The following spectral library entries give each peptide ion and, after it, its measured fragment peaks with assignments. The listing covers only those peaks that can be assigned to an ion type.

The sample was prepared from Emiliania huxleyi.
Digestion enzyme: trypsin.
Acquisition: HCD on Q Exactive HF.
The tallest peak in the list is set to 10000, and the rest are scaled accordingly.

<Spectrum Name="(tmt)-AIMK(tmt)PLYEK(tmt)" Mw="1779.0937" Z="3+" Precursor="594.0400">
<mz>230.170 301.208 376.276 414.292 878.519 273.213 451.799 505.319 668.382 545.332 386.297 136.076 487.309 556.867 781.465 618.396 374.208 503.251 740.453</mz>
<relInt>10000 2734 2358 1890 1650 1288 997 871 823 781 740 320 290 289 197 174 145 142 136</relInt>
<ion>"cleaved tag" "b1" "y1" "b2" "y5" "a1" "b4^2+" "y2" "y3" "b3" "a2" "imm(Y)" "y2-18" "b6^2+" "y4" "y6^2+" "internal-PLY" "internal-PLYE" "y8^2+"</ion>
</Spectrum>
How sure: near certain

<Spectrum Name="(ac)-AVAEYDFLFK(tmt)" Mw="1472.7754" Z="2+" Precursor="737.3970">
<mz>213.124 376.276 523.345 230.171 284.161 201.087 120.081 171.113 136.076 636.429 300.156 185.129 413.203 143.118 173.092 783.497 279.098 479.177 102.056 359.249 898.524</mz>
<relInt>10000 8477 6641 6333 5874 4480 3037 2123 1824 1777 1621 1558 1294 1198 1063 485 482 411 389 299 272</relInt>
<ion>"b2" "y1" "y2" "cleaved tag" "b3" "internal-AE" "imm(F)" "internal-VA" "imm(Y)" "y3" "internal-VAE" "a2" "b4" "internal-VA-28" "internal-AE-28" "y4" "internal-YD" "internal-AEYD" "imm(E)" "y1-17" "y5"</ion>
</Spectrum>
How sure: near certain

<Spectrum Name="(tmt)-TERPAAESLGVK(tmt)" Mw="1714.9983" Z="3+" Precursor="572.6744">
<mz>230.170 376.276 532.366 599.335 348.698 621.338 492.769 460.261 767.426 475.344 732.482 645.451 331.218 308.685 112.087 838.462 384.217 628.880 419.735 428.249 536.286</mz>
<relInt>10000 5270 4127 2062 1798 1253 1180 1142 991 968 900 805 784 776 647 587 566 446 443 420 416</relInt>
<ion>"cleaved tag" "y1" "y3" "b3-17" "b4-17^2+" "b10^2+" "b7^2+" "b2" "b5-17" "y2" "y5" "y4" "b1" "b3^2+" "imm(R-17)" "b6-17" "b5-17^2+" "y10^2+" "b6-17^2+" "b6^2+" "b8^2+"</ion>
</Spectrum>
How sure: near certain

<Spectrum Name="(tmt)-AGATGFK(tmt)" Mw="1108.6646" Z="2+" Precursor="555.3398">
<mz>230.170 376.276 273.213 301.207 358.229 429.266 120.081 580.366 587.336 401.271 530.314 523.345 809.472 681.413 330.234</mz>
<relInt>10000 2214 1120 840 756 650 486 475 377 351 320 290 279 244 177</relInt>
<ion>"cleaved tag" "y1" "a1" "b1" "b2" "b3" "imm(F)" "y3" "b5" "a3" "b4" "y2" "y6" "y4" "a2"</ion>
</Spectrum>
How sure: near certain